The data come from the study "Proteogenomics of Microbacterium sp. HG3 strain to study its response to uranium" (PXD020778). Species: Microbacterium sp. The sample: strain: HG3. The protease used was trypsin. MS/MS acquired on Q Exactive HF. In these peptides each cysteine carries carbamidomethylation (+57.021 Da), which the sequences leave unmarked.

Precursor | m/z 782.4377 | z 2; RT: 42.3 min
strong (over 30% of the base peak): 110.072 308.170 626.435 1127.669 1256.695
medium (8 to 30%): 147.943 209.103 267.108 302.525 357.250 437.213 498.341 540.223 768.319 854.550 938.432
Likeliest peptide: VAHECILDLRPLK
Confidence in the match: 0.90
Also possible: n/a
Mods: only the fixed ones
Elemental formula: C69H118N20O19S
Intensity explained: 90%
Cleavages seen: 5 of 12
Measured neutral mass: 1562.861 Da
Matched peaks: 357.250 y3; 626.435 y5; 854.550 y7; 1127.669 y9; 1256.695 y10; 308.170 b3; 437.213 b4; 938.432 b8; 209.103 int. AH; 267.108 int. HE; 540.223 int. HECI; 110.072 H immonium